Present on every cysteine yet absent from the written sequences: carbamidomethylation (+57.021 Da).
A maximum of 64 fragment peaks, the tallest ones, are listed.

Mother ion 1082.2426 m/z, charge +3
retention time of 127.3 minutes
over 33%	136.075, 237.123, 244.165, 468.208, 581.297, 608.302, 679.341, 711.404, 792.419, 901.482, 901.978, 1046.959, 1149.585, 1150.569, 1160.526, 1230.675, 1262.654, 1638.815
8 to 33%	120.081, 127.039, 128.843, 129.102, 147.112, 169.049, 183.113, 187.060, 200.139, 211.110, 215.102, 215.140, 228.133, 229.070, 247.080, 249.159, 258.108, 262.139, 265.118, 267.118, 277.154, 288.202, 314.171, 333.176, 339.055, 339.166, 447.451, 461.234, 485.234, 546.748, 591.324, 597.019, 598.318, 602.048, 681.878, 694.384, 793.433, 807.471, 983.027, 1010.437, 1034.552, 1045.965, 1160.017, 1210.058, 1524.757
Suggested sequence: QVQELIINKDPTLLDNFLDEIIAFQADK selected as M+1
Confidence in the match: good, 90%
Molecular formula: C147H235N35O47; Monoisotopic mass: 3242.7075 Da; Cleavages seen: 16 of 27; Protein: Symplekin (SYMPK, Q92797); Organism: Homo sapiens; Measured neutral mass: 3243.706 Da (M+1 peak); Order not shown by the fragments: Q1-V2, Q3-E4, I7-D10, P11-L14, D15-F17, E20-I21
Marked peaks:
| m/z | ion |
|---|---|
| 120.081 | immonium F |
| 129.102 | y1-H2O |
| 147.112 | y1 |
| 200.139 | a2 |
| 211.110 | b2-NH3 |
| 215.140 | internal-TL |
| 228.133 | b2 |
| 258.108 | internal-QE |
| 262.139 | y2 |
| 333.176 | y3 |
| 339.166 | b3-NH3 |
| 461.234 | y4 |
| 468.208 | b4-NH3 |
| 485.234 | b4 |
| 581.297 | b5-NH3 |
| 591.324 | b10++ |
| 598.318 | b5 |
| 608.302 | y5 |
| 679.341 | y6 |
| 694.384 | b6-NH3 |
| 711.404 | b6 |
| 792.419 | y7 |
| 807.471 | b7-NH3 |
| 983.027 | b17-NH3++ |
| 1034.552 | y9 |
| 1149.585 | y10 |
| 1262.654 | y11 |
| 1638.815 | y14 |

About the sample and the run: Taxonomy: Homo sapiens. Sample conditions: strain: HEK293; material: cells; method: affinity purification LC-MS/MS, Q Exactive. The protease used was trypsin. Fragmentation technique: HCD.